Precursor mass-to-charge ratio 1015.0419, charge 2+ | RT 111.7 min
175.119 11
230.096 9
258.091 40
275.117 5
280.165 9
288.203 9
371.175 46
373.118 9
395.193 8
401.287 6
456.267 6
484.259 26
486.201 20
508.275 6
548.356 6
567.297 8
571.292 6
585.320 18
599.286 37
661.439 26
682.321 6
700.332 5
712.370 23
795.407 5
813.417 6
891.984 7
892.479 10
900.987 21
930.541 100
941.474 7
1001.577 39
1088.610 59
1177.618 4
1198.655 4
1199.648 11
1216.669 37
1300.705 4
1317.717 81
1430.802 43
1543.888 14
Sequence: IDPC[Carbamidomethyl]LLTQSAPGDLFILR
Match confidence: very high, 99%
Calculated monoisotopic mass: 2028.0714 Da; Precursor error: -1.1 ppm; Share of listed intensity explained: 90%; Cleavages seen: 13 of 17; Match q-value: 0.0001; Precursor neutral mass: 2028.069 Da; Order taken from the database: I1-D2, P3-C4, P11-D13
Peaks accounted for:
m/z 175.119: y(1)
m/z 230.096: int(PC[Carbamidomethyl]-CO)
m/z 258.091: int(PC[Carbamidomethyl])
m/z 288.203: y(2)
m/z 371.175: int(PC[Carbamidomethyl]L)
m/z 373.118: int(DPC[Carbamidomethyl])
m/z 401.287: y(3)
m/z 484.259: int(PC[Carbamidomethyl]LL)
m/z 486.201: b(4)
m/z 548.356: y(4)
m/z 571.292: a(5)
m/z 599.286: b(5)
m/z 661.439: y(5)
m/z 712.370: b(6)
m/z 795.407: b(7)-H2O
m/z 813.417: b(7)
m/z 891.984: y(16)-H2O++
m/z 892.479: y(16)-NH3++
m/z 900.987: y(16)++
m/z 930.541: y(8)
m/z 941.474: b(8)
m/z 1001.577: y(9)
m/z 1088.610: y(10)
m/z 1198.655: y(11)-H2O
m/z 1199.648: y(11)-NH3
m/z 1216.669: y(11)
m/z 1317.717: y(12)
m/z 1430.802: y(13)
m/z 1543.888: y(14)

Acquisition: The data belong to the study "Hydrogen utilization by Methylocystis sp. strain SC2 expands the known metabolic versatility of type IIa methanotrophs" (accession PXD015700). Organism(s): Methylocystis hydrogenophila. Sample conditions: strain: SC2; material: cells. The digestion used trypsin. The mass spectrometer used for acquisition was Q Exactive.